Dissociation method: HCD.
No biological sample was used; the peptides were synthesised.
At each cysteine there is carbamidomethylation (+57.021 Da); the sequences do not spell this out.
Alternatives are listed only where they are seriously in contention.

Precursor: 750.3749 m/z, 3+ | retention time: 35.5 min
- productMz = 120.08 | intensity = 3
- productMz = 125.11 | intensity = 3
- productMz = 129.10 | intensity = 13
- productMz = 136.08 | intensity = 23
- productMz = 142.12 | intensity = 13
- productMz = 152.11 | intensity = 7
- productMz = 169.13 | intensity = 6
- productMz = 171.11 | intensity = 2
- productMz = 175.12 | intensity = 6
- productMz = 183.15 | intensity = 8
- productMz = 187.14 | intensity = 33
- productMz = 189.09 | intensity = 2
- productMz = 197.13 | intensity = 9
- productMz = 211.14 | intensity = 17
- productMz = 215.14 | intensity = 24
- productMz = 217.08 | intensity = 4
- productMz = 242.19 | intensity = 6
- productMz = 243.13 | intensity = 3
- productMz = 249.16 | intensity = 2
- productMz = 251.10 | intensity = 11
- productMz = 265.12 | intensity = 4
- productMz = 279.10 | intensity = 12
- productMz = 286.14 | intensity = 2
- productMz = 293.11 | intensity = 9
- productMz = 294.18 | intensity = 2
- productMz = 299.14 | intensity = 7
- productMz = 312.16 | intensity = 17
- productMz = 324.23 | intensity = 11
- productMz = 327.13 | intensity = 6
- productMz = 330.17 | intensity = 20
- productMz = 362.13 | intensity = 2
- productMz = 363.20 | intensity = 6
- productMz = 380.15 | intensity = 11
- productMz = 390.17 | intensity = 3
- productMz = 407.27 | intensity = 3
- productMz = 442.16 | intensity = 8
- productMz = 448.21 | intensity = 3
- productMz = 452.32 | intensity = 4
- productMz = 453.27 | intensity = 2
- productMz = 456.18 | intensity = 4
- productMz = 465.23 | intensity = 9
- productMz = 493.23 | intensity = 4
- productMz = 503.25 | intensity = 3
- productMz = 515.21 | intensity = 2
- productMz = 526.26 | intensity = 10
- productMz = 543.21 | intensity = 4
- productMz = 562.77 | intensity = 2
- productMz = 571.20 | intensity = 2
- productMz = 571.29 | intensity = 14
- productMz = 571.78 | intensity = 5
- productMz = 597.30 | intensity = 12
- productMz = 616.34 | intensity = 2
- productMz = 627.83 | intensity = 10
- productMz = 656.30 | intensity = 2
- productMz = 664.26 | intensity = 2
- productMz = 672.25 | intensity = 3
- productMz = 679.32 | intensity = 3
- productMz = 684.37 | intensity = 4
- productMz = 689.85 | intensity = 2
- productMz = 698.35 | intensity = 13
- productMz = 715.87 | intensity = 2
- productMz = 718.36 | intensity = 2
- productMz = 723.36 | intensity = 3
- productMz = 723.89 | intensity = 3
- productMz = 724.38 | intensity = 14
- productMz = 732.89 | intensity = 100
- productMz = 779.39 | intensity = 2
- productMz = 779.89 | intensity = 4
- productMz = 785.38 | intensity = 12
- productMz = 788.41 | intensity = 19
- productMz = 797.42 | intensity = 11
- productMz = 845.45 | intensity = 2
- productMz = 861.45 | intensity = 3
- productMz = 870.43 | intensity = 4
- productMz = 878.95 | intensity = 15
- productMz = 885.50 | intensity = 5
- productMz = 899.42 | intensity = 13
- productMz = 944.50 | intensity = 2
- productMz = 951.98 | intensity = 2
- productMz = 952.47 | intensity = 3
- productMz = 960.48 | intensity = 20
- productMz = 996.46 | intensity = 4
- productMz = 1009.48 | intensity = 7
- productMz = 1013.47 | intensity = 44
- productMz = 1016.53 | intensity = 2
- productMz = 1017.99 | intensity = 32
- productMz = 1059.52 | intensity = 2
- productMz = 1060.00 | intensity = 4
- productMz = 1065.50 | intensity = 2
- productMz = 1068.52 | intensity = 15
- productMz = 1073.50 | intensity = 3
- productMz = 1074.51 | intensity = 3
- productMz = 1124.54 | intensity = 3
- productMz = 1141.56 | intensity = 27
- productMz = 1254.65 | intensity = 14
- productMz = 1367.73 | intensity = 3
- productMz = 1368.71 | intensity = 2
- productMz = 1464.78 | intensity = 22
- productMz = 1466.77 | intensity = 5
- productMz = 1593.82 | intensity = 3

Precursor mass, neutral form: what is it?
The value is 2248.103 Da, the product of (m/z − 1.00728) and 3.

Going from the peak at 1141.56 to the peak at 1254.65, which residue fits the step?
That is a gap of 113.09, so it matches leucine or isoleucine (L/I) (residue mass 113.08).

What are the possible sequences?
{"LTDYYEPLLKNNSTAYSTR": "99%"}

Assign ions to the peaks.
136.08 immonium Y, 175.12 y1, 183.15 int(PL-CO), 187.14 a2, 189.09 int(ST), 197.13 b2-H2O, 211.14 int(PL), 215.14 b2, 217.08 int(TD), 242.19 int(LK), 251.10 int(YS), 265.12 int(YE-CO), 279.10 int(DY), 293.11 int(YE), 299.14 int(YY-CO), 312.16 b3-H2O, 324.23 int(PLL), 327.13 int(YY), 330.17 b3, 362.13 int(TDY-H2O), 363.20 y3, 380.15 int(TDY), 390.17 int(YEP), 442.16 int(DYY), 452.32 int(PLLK), 453.27 int(EPLL), 456.18 int(YYE), 465.23 a4, 493.23 b4, 503.25 int(YEPL), 526.26 y4, 543.21 int(TDYY), 562.77 y10-NH3 2+, 571.20 int(DYYE), 571.29 y10 2+, 597.30 y5, 627.83 y11 2+, 684.37 y12 2+, 698.35 y6, 723.89 y13-H2O 2+, 724.38 y13-NH3 2+, 732.89 y13 2+, 785.38 y7, 788.41 y14-H2O 2+, 797.42 y14 2+, 870.43 y15-NH3 2+, 878.95 y15 2+, 899.42 y8, 960.48 y16 2+, 1009.48 y17-NH3 2+, 1013.47 y9, 1017.99 y17 2+, 1059.52 y18-H2O 2+, 1060.00 y18-NH3 2+, 1068.52 y18 2+, 1124.54 y10-NH3, 1141.56 y10, 1254.65 y11, 1367.73 y12, 1464.78 y13, 1593.82 y14

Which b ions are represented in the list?
b2, b3 and b4.

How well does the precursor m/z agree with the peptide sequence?
From the calculated m/z, 750.3743, an error of +0.8 ppm follows.

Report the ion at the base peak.
The peak at m/z 732.89 is assigned to y13 2+, which represents the last 13 residues (PLLKNNSTAYSTR), charge 2+.

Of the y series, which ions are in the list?
y1, y3, y4, y5, y6, y7, y8, y9, y10, y11, y12, y13, y14, y15, y16, y17 and y18.